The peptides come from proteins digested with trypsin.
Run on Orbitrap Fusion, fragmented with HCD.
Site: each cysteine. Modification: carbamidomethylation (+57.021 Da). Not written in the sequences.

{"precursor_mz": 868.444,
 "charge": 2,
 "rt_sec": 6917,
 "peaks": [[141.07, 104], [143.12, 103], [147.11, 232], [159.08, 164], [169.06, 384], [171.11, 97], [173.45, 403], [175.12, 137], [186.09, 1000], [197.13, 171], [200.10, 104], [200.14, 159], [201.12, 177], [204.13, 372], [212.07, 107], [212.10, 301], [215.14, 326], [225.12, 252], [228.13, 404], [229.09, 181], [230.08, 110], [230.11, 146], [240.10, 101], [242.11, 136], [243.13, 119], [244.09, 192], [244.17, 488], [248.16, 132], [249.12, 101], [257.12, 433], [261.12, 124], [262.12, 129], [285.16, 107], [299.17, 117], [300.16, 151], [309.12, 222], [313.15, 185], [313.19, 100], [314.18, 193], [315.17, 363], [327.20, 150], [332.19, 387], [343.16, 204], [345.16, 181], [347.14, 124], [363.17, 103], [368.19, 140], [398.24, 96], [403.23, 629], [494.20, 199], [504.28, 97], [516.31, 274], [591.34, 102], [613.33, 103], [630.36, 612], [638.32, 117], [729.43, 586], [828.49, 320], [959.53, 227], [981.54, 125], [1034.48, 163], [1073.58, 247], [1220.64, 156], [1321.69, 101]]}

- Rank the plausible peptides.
  GQASATFNMVVNLAQGK (very high, 99%)

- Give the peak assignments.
  m/z 141.07: int AS-H2O
m/z 147.11: y1
m/z 159.08: int AS
m/z 169.06: b2-NH3
m/z 186.09: b2
m/z 200.10: int QA
m/z 200.14: int NL-CO
m/z 204.13: y2
m/z 212.10: int ASA-H2O
m/z 228.13: int NL
m/z 230.11: int ASA
m/z 240.10: b3-NH3
m/z 249.12: int TF
m/z 257.12: b3
m/z 262.12: int FN
m/z 299.17: int NLA
m/z 313.19: int VVN
m/z 314.18: y3-H2O
m/z 315.17: y3-NH3
m/z 327.20: int VNL
m/z 332.19: y3
m/z 345.16: int NMV
m/z 363.17: int TFN
m/z 398.24: int VNLA
m/z 403.23: y4
m/z 494.20: int TFNM
m/z 516.31: y5
m/z 613.33: y6-NH3
m/z 630.36: y6
m/z 729.43: y7
m/z 828.49: y8
m/z 959.53: y9
m/z 1073.58: y10
m/z 1220.64: y11
m/z 1321.69: y12

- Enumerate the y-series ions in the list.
  y1, y2, y3, y4, y5, y6, y7, y8, y9, y10, y11 and y12.

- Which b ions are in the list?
  b2 and b3.

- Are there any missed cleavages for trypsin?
  None were missed.